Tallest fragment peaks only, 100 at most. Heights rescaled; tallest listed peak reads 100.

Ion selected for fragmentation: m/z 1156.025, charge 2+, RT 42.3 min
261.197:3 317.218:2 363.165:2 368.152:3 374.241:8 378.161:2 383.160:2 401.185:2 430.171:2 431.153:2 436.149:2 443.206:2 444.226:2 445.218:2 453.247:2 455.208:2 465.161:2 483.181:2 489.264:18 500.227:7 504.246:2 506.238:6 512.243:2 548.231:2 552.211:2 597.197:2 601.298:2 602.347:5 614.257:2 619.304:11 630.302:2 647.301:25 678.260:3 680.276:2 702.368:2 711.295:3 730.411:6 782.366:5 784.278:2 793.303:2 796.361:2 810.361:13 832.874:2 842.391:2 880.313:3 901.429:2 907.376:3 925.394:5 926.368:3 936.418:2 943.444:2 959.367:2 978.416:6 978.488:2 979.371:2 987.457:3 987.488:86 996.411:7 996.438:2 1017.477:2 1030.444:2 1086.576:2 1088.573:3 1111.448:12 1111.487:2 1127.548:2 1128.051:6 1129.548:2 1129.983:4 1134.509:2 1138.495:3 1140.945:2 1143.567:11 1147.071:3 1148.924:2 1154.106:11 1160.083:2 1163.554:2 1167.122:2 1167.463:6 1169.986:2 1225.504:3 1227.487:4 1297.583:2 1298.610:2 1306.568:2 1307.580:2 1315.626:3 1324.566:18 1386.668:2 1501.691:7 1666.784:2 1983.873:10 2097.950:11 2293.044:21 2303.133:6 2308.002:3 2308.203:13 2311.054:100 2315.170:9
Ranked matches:
1) DVLDGFYDADGGVPC[Carbamidomethyl]QIDGGLK [confident, 99%]
Mods: carbamidomethylation on C15
Molecular formula: C100H151N25O36S
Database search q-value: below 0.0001
From protein: Acetyl-CoA acetyltransferase (CCNA_01499, A0A0H3C9J3)
Organism: Caulobacter vibrioides
Residues the ladder does not order: D1-L3, P14-C15, G20-K22
Annotated peaks:
y3	317.218
y4	374.241
b4	443.206
internal-YDAD	465.161
y5	489.264
b5	500.227
y6	602.347
internal-PC[Carbamidomethyl]QID	614.257
a6	619.304
b6	647.301
y7	730.411
a7	782.366
b7	810.361
y16++	832.874
b8-H2O	907.376
b8	925.394
b9-H2O	978.416
y9	987.488
b9	996.438
y10	1086.576
b10	1111.448
y11	1143.567
b12	1225.504
y13-NH3	1298.610
b13-H2O	1306.568
b13-H2O iso1	1307.580
y13	1315.626
b13	1324.566
y14	1386.668
y15	1501.691
y19	1983.873
p	2311.054

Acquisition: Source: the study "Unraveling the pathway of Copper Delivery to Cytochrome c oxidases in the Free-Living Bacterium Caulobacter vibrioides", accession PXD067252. Sample origin: Caulobacter vibrioides NA1000. Sample conditions: strain: NA1000; material: whole cells. The protein sample was treated with trypsin for digestion. Spectrometer: timsTOF Pro.